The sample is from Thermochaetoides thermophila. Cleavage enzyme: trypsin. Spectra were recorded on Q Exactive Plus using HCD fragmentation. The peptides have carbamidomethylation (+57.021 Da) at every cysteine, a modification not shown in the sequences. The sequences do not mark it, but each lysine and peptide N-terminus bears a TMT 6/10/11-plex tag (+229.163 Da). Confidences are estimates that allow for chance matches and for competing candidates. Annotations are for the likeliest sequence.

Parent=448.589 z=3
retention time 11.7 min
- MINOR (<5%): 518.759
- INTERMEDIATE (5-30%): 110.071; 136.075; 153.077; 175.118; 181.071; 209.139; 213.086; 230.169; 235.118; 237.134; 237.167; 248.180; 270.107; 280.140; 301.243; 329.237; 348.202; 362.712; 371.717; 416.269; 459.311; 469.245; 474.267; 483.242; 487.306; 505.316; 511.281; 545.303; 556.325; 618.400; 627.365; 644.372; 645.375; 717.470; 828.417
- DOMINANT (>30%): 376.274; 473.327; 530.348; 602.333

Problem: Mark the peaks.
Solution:
b4+ 602.333
y1+ 376.274
y2+ 473.327
y3+ 530.348
y4+ 645.375
tag ion 230.169
y2++ 237.167
b3+ 487.306
int. DP 213.086
b2+ 416.269
y4-H2O+ 627.365
y5++ 371.717
b1+ 329.237
a1+ 301.243
int. PN(deam)G 270.107
a3+ 459.311

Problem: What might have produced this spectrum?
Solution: {"VSADPN(deam)GPK": "99%"}

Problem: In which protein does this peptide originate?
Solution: Class E vacuolar protein-sorting machinery protein HSE1 (CTHT_0042300, G0SAH4, Chaetomium thermophilum), residues 37 to 45.